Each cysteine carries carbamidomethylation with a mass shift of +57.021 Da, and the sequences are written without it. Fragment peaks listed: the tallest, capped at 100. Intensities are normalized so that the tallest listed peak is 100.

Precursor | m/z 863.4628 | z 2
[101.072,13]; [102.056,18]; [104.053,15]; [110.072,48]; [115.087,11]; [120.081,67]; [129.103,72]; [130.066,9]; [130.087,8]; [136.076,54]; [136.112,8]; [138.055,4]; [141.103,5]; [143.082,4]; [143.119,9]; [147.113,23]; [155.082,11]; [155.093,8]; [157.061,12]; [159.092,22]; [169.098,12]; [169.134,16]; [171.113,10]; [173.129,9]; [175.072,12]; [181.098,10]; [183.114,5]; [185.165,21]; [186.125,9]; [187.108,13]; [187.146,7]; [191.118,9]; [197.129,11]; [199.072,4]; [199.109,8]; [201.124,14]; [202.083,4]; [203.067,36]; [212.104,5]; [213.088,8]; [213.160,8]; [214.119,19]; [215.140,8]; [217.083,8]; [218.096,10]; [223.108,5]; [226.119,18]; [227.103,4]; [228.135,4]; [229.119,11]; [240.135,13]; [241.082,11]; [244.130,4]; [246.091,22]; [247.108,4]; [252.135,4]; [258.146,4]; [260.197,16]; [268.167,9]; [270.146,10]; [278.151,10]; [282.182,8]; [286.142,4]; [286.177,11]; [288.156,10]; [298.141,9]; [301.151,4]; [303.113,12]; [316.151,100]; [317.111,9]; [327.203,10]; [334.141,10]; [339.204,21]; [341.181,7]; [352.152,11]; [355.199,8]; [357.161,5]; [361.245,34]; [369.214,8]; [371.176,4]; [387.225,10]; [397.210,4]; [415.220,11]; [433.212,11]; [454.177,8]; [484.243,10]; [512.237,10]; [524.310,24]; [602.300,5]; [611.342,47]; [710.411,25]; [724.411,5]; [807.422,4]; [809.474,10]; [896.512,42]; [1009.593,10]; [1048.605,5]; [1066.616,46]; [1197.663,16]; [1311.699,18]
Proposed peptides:
1. SDLVNMGISVVSYTLK, confident, 99%
Mods: none
Chemical formula: C76H128N18O25S
Error: +5.3 ppm
Matched intensity: 65%
Backbone bonds with an ion: 14 of 15
Protein: Flotillin-1 (FLOT1, O75955)
Protein positions: 137-152
Stretches of unproven order: S1-D2
Ions assigned: b3 at 316.151 | y1-H2O at 129.103 | imm Y at 136.076 | y5 at 611.342 | y10 at 1066.616 | y8 at 896.512 | b2 at 203.067 | y3 at 361.245 | y6 at 710.411 | y4 at 524.310 | y1 at 147.113 | internal-NM at 246.091 | internal-LV-CO at 185.165 | internal-VN at 214.119 | y12 at 1311.699 | y11 at 1197.663 | y2 at 260.197 | imm M at 104.053 | internal-IS at 201.124 | internal-SV at 187.108 | internal-GIS-H2O at 240.135 | internal-SV-H2O at 169.098 | internal-NMG at 303.113 | a2 at 175.072 | internal-TL-H2O at 197.129 | b4 at 415.220 | internal-SVV at 286.177 | internal-SYT at 352.152 | internal-DL at 229.119 | a4 at 387.225 | internal-GI at 171.113 | y7 at 809.474 | internal-LVN at 327.203 | a3 at 288.156 | y9 at 1009.593 | b5-NH3 at 512.237 | internal-NM-CO at 218.096 | internal-SYT-H2O at 334.141 | internal-VN-CO at 186.125 | b3-H2O at 298.141 | internal-IS-CO at 173.129 | internal-SVV-H2O at 268.167 | internal-GI-CO at 143.119 | internal-LV at 213.160 | internal-TL at 215.140 | y1-NH3 at 130.087 | internal-TL-CO at 187.146 | internal-IS-H2O at 183.114 | y10-H2O at 1048.605 | b4-H2O at 397.210 | internal-GIS at 258.146

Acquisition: Sample source (organism): Homo sapiens. Sample conditions: strain: EBV-transformed B-lymphoblastoid cell line; material: cells; medium: RPMI with 10% fetal calf serum; extract: HLA-DQ bound peptides, anti-DQ affinity purification and acid elution; method: nano-LC C18, Q Exactive data-dependent acquisition, positive mode. How were the ions fragmented? By HCD.